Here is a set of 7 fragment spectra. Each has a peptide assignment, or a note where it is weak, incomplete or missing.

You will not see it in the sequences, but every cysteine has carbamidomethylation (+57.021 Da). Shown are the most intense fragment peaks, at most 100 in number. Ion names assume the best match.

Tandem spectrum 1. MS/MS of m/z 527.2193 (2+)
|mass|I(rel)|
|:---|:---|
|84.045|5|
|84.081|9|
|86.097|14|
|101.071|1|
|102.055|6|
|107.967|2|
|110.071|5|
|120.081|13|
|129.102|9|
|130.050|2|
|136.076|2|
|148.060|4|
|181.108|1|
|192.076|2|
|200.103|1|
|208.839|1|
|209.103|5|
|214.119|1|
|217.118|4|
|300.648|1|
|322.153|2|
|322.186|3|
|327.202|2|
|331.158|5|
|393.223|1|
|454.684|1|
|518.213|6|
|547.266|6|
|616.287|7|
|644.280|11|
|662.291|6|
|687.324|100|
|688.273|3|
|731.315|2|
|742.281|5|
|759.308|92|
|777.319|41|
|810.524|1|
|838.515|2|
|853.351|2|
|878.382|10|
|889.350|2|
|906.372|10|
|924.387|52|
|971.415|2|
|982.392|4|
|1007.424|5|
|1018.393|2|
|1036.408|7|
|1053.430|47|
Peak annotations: 148.060: y1 | 982.392: y8 | 209.103: b2 | 322.186: b3 | 393.223: b4 | 759.308: b7 | 906.372: b8 | 130.050: y1-H2O | 742.281: b7-NH3 | 889.350: b8-NH3 | 181.108: a2 | 731.315: a7 | 878.382: a8 | 518.213: precursor-H2O²⁺ | 1053.430: precursor | 84.045: E-H2O immonium | 86.097: L/I immonium | 102.055: E immonium | 110.071: H immonium | 120.081: F immonium
Assignment: AHLAVNDFE, carrying a calcium ion in place of two protons (+37.947 Da) at an undetermined site (prob. 0.90)

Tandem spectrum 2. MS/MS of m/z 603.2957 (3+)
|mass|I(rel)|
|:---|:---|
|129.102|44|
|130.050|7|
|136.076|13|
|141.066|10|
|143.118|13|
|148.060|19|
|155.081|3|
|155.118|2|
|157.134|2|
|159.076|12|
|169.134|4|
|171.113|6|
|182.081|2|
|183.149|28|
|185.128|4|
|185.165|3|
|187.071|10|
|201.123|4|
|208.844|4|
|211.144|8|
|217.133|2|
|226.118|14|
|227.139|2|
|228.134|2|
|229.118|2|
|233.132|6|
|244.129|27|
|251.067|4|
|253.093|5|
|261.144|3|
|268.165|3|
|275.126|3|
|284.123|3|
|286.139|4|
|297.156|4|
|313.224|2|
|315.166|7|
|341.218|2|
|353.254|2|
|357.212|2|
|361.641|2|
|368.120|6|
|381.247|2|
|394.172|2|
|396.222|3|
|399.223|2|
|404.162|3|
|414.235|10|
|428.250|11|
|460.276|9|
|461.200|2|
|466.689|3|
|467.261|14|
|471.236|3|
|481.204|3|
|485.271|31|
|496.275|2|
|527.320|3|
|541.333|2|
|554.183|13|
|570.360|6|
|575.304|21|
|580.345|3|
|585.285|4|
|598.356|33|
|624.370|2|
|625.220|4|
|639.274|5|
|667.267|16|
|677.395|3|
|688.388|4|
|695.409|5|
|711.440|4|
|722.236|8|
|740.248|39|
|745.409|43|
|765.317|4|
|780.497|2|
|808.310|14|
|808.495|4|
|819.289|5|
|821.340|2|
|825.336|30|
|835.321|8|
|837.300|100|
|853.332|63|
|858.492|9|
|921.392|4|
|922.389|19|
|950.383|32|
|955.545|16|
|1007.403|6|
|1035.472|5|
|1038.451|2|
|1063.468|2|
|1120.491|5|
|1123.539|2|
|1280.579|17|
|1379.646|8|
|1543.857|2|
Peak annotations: 148.060: y1 | 261.144: y2 | 460.276: y4 | 575.304: y5 | 688.388: y6 | 745.409: y7 | 858.492: y8 | 955.545: y9 | 187.071: b2 | 625.220: b6 | 740.248: b7 | 853.332: b8 | 950.383: b9 | 1063.468: b10 | 1120.491: b11 | 130.050: y1-H2O | 722.236: b7-H2O | 835.321: b8-H2O | 466.689: b9-H2O²⁺ | 159.076: a2 | 825.336: a8 | 922.389: a9 | 1035.472: a10 | 268.165: int. PIG | 286.139: int. GID | 313.224: int. KAL | 315.166: int. DKA | 357.212: int. IDK | 368.120: int. DHD | 381.247: int. IPIG | 399.223: int. IGID | 414.235: int. GIDK | 428.250: int. IDKA | 481.204: int. DHDI | 496.275: int. PIGID | 624.370: int. PIGIDK
Assignment: GEGEDHDIPIGIDKALE (prob. 0.99)
Molecular formula: C77H122N20O30; Explained intensity: 44%; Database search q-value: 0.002; Termini: one end was not made by the enzyme; Residues the ladder does not order: G1-E2, G3-H6, K14-A15

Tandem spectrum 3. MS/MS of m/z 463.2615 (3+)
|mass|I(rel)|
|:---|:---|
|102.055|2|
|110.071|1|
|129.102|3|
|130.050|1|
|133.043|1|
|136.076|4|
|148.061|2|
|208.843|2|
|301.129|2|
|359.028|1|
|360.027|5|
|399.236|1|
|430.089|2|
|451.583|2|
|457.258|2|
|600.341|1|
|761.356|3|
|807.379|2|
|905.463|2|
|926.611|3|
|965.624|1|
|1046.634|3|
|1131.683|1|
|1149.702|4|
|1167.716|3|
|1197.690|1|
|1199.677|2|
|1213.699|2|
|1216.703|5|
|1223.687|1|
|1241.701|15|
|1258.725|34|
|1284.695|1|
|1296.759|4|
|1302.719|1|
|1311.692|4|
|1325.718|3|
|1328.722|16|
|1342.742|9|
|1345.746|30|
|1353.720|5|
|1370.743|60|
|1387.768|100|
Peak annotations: 148.061: y1 | 905.463: y7 | 130.050: y1-H2O | 1223.687: b10-NH3 | 457.258: precursor-H2O³⁺ | 1387.768: precursor | 102.055: E immonium | 133.043: C(cam) immonium
Assignment: RAVRRLRTACE (prob. 0.60)

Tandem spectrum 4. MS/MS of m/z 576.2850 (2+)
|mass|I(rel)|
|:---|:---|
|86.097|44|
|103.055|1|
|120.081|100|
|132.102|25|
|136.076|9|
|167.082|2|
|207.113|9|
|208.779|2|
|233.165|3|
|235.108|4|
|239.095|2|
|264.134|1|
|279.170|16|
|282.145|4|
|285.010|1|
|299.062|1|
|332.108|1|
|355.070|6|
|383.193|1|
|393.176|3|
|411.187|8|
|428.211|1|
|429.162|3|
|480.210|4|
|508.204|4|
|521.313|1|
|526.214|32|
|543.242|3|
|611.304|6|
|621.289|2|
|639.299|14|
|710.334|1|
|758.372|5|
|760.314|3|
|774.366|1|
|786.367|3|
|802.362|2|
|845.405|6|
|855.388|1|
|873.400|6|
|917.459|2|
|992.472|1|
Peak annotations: 132.102: y1 | 279.170: y2 | 917.459: y8 | 235.108: b2 | 760.314: b7 | 873.400: b8 | 855.388: b8-H2O | 207.113: a2 | 845.405: a8 | 264.134: int. PPS-H2O | 282.145: int. PPS | 332.108: int. SED | 411.187: int. PPSE | 429.162: int. PSED | 526.214: int. PPSED | 639.299: int. PPSEDL | 86.097: L/I immonium | 120.081: F immonium | 136.076: Y immonium
Assignment: YAPPSEDLFL (prob. 0.80)

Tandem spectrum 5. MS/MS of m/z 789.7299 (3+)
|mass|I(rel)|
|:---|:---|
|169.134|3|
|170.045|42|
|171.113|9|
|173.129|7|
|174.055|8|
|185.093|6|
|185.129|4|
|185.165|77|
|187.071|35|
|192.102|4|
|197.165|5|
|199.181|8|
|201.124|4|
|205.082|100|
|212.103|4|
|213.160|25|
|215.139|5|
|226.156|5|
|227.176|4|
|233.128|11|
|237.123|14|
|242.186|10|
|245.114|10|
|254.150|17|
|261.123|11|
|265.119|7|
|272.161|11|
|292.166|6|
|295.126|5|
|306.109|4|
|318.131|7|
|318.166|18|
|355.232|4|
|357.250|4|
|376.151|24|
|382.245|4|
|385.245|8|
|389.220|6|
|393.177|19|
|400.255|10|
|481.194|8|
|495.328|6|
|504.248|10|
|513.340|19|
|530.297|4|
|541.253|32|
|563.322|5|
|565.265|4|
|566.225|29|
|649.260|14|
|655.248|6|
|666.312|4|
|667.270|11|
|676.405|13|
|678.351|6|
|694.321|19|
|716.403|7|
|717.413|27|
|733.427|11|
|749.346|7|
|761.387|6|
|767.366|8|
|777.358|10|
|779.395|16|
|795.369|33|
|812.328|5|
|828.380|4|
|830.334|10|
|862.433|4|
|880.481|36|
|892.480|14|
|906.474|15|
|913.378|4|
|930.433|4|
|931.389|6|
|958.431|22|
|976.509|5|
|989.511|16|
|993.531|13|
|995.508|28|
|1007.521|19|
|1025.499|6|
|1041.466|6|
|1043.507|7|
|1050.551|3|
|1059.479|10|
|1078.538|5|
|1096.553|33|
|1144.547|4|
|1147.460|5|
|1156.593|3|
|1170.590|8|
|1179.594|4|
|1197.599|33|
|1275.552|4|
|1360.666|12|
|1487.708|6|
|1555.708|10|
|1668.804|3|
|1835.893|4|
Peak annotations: 205.082: y2 | 318.166: y3 | 717.413: y7 | 880.481: y8 | 995.508: y9 | 1096.553: y10 | 1197.599: y11 | 1360.666: y12 | 213.160: b2 | 716.403: b6 | 906.474: b7 | 1007.521: b8 | 1170.590: b9 | 1487.708: b12 | 1835.893: b15 | 187.071: y2-H2O | 1078.538: y10-H2O | 1179.594: y11-H2O | 989.511: b8-H2O | 185.165: a2 | 171.113: int. LG | 199.181: int. LL-CO | 215.139: int. TL | 226.156: int. KP | 227.176: int. LL | 233.128: int. PY-CO | 237.123: int. TY-CO | 242.186: int. IK | 254.150: int. GTL-H2O | 261.123: int. PY | 265.119: int. TY | 272.161: int. GTL | 292.166: int. YK | 306.109: int. DW(kyn) | 318.131: int. TTD | 376.151: int. PYD | 385.245: int. GTLL | 389.220: int. KPY | 400.255: int. KGTL | 481.194: int. YTTD | 504.248: int. KPYD | 566.225: int. PYDW(kyn) | 667.270: int. PYDW(kyn)T | 830.334: int. PYDW(kyn)TY
Assignment: VIKPYDW(kyn)TYTTDYKGTLLGE (prob. 0.90)
Molecular formula: C110H163N23O35; Explained intensity: 60%; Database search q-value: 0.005; Residues the ladder does not order: V1-I2, K3-D6, K14-G15, T16-L17, G19-E20

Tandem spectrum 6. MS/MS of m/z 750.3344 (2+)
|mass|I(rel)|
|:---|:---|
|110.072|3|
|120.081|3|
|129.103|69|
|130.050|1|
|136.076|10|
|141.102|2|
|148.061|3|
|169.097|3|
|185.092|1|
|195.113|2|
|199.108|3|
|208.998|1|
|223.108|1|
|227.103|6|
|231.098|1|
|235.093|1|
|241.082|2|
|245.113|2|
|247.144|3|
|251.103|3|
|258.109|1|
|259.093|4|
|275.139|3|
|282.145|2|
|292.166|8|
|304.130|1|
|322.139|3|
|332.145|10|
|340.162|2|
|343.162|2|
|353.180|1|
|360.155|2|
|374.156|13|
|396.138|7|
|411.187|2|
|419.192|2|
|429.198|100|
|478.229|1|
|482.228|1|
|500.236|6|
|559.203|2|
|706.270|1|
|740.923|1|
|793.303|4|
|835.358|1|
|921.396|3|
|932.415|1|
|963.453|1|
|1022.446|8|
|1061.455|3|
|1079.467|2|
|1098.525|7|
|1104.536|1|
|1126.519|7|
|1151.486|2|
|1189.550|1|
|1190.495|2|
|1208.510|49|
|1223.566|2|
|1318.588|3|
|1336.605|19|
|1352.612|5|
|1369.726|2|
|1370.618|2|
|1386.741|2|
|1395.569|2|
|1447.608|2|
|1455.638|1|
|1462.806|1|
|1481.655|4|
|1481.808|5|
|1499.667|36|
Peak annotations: none
Assignment: unassigned

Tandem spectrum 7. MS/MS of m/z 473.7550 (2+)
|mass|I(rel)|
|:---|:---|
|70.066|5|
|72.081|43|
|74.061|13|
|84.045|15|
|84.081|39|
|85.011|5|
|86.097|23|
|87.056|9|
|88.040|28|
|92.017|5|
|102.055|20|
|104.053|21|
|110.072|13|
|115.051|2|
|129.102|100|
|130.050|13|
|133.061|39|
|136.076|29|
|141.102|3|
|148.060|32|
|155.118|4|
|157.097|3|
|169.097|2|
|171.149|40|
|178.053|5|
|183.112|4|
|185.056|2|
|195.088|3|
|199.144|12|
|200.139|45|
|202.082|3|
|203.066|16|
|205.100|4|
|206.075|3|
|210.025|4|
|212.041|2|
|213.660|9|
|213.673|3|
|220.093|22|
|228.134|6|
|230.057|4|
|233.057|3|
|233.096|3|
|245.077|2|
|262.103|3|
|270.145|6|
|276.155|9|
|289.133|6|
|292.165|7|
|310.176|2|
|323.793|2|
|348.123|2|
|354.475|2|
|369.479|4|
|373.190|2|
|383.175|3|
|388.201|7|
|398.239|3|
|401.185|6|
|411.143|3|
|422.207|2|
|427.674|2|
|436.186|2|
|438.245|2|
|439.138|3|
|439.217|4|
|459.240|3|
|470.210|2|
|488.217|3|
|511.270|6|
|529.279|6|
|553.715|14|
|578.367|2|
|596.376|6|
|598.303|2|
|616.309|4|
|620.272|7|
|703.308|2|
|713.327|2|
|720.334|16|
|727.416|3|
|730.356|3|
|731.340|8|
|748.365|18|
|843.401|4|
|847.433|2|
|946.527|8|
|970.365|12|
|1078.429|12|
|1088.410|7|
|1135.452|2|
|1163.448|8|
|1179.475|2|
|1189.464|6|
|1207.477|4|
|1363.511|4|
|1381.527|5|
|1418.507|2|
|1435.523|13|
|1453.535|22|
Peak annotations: 133.061: y1 | 220.093: y2 | 620.272: y6 | 748.365: y7 | 847.433: y8 | 199.144: b2 | 596.376: b6 | 727.416: b7 | 115.051: y1-H2O | 202.082: y2-H2O | 203.066: y2-NH3 | 730.356: y7-H2O | 731.340: y7-NH3 | 578.367: b6-H2O | 171.149: a2 | 270.145: int. PAT | 398.239: int. KPAT | 401.185: int. PATM | 488.217: int. PATMS | 70.066: P immonium | 72.081: V immonium | 74.061: T immonium | 84.081: K-NH3 immonium | 87.056: N immonium | 104.053: M immonium
Assignment: VVKPATMSN (prob. 0.99)
Molecular formula: C40H71N11O13S; Explained intensity: 34%; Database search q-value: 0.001; Termini: one end was not made by the enzyme; Residues the ladder does not order: P4-T6

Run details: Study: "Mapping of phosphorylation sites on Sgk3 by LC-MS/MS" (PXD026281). The sample is from Homo sapiens. The study maps phosphorylation sites on recombinant human Sgk3 kinase purified from two expression hosts, insect Sf9 cells and human HEK 293T cells, to check stimulation loop, turn motif and hydrophobic motif phosphorylation. Each purified protein was digested with GluC and analysed by LC-MS/MS. Cleaved with Glu-C. Measurements were performed with Q Exactive as the instrument. Peaks come from MaxQuant's processed lists, in which most multiply charged fragments are given as 1+.